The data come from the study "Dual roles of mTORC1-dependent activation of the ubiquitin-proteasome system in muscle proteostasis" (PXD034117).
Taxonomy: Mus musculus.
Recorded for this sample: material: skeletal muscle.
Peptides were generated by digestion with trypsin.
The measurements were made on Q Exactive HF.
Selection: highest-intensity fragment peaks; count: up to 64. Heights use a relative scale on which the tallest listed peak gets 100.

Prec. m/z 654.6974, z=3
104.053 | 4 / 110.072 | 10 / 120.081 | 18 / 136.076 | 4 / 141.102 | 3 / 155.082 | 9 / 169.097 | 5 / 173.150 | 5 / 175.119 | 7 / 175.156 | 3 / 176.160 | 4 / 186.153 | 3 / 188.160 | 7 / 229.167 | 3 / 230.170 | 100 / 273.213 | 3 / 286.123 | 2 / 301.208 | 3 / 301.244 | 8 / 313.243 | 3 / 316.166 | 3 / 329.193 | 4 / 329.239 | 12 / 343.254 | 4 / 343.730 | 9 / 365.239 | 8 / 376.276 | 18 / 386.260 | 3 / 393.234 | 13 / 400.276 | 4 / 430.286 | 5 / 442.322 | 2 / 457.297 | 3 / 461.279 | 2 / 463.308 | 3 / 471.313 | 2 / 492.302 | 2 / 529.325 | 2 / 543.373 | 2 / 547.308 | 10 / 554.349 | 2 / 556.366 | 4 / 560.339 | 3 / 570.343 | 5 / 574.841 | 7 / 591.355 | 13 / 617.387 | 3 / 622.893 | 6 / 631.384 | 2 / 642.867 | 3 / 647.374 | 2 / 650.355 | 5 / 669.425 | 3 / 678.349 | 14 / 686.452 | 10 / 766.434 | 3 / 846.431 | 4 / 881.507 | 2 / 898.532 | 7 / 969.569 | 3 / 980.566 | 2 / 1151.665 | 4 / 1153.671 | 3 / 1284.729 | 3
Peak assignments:
y1 175.119
y3 329.193
y4 686.452
y4^2 343.730
y6 898.532
y7 969.569
y10 1284.729
y10^2 642.867
b1 393.234
b3 547.308
b4 678.349
b6 846.431
y4-NH3 669.425
y6-NH3 881.507
a1 365.239
a4 650.355
int. PGM 286.123
int. PAF 316.166
int. PDK[TMT6plex] 570.343
imm. M 104.053
imm. F 120.081
imm. Y 136.076
whole tag 230.170
Best match: [TMT6plex]-YPGMPAFAPDK[TMT6plex]PGR (confidence 99%)
Error: +5.3 ppm; Intensity explained: 56%; Source protein: Serum paraoxonase/lactonase 3 (Pon3, Q62087); Protein positions: 71-84; Protein's organism: Mus musculus; Order not fixed by the main ion series: P2-G3, P5-A6, P9-D10, P12-G13